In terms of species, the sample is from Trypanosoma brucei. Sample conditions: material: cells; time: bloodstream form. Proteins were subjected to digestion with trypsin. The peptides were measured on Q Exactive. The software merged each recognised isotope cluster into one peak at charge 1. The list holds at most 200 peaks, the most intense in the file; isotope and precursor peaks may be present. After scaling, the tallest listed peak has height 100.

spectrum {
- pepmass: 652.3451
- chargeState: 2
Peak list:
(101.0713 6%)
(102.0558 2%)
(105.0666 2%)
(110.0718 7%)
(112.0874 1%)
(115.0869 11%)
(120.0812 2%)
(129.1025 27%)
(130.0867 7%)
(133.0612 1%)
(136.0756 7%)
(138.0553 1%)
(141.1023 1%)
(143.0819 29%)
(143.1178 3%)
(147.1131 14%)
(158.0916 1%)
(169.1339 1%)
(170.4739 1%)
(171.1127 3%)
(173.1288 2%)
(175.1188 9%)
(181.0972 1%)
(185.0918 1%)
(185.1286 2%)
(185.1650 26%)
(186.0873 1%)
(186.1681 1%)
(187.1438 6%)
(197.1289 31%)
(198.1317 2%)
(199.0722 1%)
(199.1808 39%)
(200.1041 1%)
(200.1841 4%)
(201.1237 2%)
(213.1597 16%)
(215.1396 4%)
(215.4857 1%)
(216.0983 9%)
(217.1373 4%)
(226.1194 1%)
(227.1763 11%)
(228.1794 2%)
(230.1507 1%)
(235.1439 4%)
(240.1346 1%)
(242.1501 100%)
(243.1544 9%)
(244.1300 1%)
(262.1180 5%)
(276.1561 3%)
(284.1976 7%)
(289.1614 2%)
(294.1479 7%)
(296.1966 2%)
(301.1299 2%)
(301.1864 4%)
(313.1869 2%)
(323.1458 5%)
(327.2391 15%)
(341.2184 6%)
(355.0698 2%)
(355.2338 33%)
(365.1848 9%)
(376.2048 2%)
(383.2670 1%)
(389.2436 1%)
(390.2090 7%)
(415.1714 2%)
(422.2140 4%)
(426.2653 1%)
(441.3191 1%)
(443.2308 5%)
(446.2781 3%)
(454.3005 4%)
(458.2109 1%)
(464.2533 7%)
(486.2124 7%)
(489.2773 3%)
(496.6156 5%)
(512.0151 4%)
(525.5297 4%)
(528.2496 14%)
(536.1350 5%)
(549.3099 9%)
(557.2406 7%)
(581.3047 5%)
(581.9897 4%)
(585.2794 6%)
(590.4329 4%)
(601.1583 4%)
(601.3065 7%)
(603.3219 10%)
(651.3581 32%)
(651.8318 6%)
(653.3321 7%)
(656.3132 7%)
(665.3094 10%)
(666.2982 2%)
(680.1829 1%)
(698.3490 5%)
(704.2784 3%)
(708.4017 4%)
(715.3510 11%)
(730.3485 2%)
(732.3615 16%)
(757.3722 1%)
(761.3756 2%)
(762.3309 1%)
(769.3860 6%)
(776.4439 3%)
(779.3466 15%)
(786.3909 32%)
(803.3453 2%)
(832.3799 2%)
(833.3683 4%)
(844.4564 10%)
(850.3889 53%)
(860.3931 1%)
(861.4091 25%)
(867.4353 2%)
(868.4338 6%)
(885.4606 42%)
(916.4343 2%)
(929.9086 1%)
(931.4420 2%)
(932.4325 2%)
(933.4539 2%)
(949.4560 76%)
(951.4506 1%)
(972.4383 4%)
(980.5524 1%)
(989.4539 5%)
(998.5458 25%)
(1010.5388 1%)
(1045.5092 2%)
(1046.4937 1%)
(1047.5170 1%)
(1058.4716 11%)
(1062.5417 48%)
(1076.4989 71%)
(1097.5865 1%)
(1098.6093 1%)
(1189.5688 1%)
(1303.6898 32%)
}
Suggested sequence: AAVIVANHYAM(ox)K
Probability: 0.99
Mods: oxidation on M11; Precursor error: +0.2 ppm; Intensity explained: 56%; Backbone bonds with an ion: 10 of 11; Protein's organism: Trypanosoma brucei
Peak assignments: y1 at 147.11; y2 at 294.15; y3 at 365.18; y4 at 528.25; y5 at 665.31; y6 at 779.35; y7 at 850.39; y8 at 949.46; y9 at 1062.54; y10(2+) at 581.30; b2 at 143.08; b3 at 242.15; b4 at 355.23; b5 at 454.30; b8 at 776.44; b10 at 1010.54; y1-H2O at 129.10; y1-NH3 at 130.09; y2-CH4SO at 230.15; y3-CH4SO at 301.19; y4-CH4SO at 464.25; y5-CH4SO at 601.31; y6-CH4SO at 715.35; y6-NH3 at 762.33; y7-CH4SO at 786.39; y7-NH3 at 833.37; y8-CH4SO at 885.46; y8-NH3 at 932.43; y9-CH4SO at 998.55; y9-NH3 at 1045.51; y10-CH4SO(2+) at 549.31; a2 at 115.09; a4 at 327.24; precursor at 1303.69; internal AVI at 284.20; internal ANH at 323.15; internal AVIV at 383.27; internal NHY at 415.17; internal VANH at 422.21; internal ANHY at 486.21; H immonium at 110.07; Y immonium at 136.08; b3 M+1 at 243.15